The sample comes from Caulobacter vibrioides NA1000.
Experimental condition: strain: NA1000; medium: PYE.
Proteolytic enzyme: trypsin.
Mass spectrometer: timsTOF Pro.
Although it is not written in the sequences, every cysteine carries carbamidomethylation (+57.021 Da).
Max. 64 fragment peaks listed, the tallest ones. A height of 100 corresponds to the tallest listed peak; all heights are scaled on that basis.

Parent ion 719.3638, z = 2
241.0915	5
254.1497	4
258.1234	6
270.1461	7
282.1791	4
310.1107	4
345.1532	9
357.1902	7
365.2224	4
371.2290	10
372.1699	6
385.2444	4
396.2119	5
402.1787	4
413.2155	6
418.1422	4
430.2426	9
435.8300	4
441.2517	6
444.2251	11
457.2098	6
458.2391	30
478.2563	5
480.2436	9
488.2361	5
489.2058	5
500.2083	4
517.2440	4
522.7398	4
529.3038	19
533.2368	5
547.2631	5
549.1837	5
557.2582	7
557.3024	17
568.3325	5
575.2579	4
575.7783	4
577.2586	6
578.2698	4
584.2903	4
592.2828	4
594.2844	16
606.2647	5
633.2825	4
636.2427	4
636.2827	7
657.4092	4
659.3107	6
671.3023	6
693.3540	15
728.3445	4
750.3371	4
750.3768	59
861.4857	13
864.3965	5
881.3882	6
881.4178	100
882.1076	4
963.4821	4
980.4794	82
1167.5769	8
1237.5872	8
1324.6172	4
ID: LSAWVMGVNDFAK 99%
Calculated mass: 1436.7122 Da | Precursor mass error: +0.6 ppm | Explained intensity: 63% | Bond coverage: 9 of 12 | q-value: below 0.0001 | Protein: Citrate lyase beta chain/citryl-CoA lyase subunit (CCNA_03774, A0A0H3CCF9) | Species: Caulobacter vibrioides | Observed mass: 1436.713 Da | Order not shown by the fragments: A3-W4, F11-K13
Matched peaks: 365.2224: y3 | 480.2436: y4 | 594.2844: y5 | 693.3540: y6 | 750.3768: y7 | 881.4178: y8 | 980.4794: y9 | 1237.5872: y11 | 1324.6172: y12 | 458.2391: b4 | 557.3024: b5 | 577.2586: y5-NH3 | 864.3965: y8-NH3 | 254.1497: b3-H2O | 430.2426: a4 | 258.1234: internal AW | 345.1532: internal SAW | 357.1902: internal AWV | 402.1787: internal MGVN | 444.2251: internal SAWV